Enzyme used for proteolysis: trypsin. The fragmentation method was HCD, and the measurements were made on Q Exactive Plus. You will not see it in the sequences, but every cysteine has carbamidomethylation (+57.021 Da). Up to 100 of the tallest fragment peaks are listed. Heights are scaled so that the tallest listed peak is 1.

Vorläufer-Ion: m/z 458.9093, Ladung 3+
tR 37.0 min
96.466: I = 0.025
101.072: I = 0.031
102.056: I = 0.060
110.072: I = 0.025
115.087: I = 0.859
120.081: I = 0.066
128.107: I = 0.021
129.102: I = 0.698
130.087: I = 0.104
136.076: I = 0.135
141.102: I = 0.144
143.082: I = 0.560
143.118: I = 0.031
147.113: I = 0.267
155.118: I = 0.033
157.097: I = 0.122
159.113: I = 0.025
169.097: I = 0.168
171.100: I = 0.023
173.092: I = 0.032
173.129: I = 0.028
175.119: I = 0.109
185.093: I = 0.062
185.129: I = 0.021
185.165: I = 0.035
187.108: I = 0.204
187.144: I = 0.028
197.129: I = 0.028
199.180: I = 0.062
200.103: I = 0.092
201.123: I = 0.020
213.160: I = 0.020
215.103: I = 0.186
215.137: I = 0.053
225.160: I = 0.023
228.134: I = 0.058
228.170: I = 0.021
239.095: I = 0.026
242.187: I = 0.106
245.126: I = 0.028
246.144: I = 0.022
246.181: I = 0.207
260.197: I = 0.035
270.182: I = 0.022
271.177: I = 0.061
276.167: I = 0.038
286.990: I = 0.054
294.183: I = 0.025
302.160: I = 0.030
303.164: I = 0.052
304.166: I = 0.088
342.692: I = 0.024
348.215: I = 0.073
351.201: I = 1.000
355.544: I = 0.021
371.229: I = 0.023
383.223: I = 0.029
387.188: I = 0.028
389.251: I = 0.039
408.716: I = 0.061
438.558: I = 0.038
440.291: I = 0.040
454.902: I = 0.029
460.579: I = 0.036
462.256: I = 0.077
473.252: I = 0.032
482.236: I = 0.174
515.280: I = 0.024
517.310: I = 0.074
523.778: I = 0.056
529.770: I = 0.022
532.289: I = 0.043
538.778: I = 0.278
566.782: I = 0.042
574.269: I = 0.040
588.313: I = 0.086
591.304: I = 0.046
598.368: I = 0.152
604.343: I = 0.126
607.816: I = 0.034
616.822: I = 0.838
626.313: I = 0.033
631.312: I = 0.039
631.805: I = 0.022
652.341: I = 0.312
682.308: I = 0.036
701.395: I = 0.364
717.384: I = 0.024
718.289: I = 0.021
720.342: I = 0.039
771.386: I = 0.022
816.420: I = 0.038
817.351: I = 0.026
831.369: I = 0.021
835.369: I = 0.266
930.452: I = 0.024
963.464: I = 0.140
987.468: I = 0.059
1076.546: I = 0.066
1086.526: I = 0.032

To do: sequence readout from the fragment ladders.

Since the precursor at m/z 458.9093 has charge 3+, its neutral mass is 1373.706 Da.

y series, C-terminal residue first, counted from water plus a proton (19.018):
y1 147.113: +128.095 = K
y2 246.181: +99.068 = V
y4 462.256: +216.075 = a mass that would fit D + T, or E + S
y5 591.304: +129.048 = E
y6 720.342: +129.038 = E
y7 835.369: +115.027 = D
y8 963.464: +128.095 = K
y9 1076.546: +113.082 = L/I
The last y ion falls 298.17 short of MH+, which corresponds to an unread stretch

b ions, from the N-terminus, starting at a proton (1.007):
b2 143.082: +142.075 = a mass that would fit A + A
b3 200.103: +57.021 = G

b 200.103 plus y 1076.546 differs from the neutral mass plus two protons by 99.07 = V

These singly charged ions give only part of the sequence: <gap 142.075>GVLKDEE<gap 216.075>VK. I and L are not distinguished.

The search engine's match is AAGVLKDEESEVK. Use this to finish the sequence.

AA weighs 142.074, for the gap of 142.075.
SE weighs 216.075, for the gap of 216.075.
Peptide mass: 1373.704 Da (calculated).

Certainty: 99%
Matched peaks: 115.087 (a2), 616.822 (y11^2), 129.102 (y1-H2O), 143.082 (b2), 652.341 (y12^2), 538.778 (y9^2), 147.113 (y1), 835.369 (y7), 246.181 (y2), 482.236 (y8^2), 963.464 (y8), 157.097 (internal GV), 242.187 (internal LK), 130.087 (y1-NH3), 200.103 (b3), 588.313 (y10^2), 462.256 (y4), 1076.546 (y9), 102.056 (Imm-E), 228.134 (internal AGV), 591.304 (y5), 574.269 (y5-NH3), 720.342 (y6), 185.165 (internal VL-CO), 607.816 (y11-H2O^2), 817.351 (y7-H2O), 529.770 (y9-H2O^2), 270.182 (internal GVL), 228.170 (y2-H2O), 213.160 (internal VL)
Likely interfering peptide: VDPSQITR, 2+, precursor 458.25. Ions: 175.119 (y1), 215.103 (b2), 276.167 (y2), 389.251 (y3), 517.310 (y4), 604.343 (y5), 701.395 (y6), 816.420 (y7)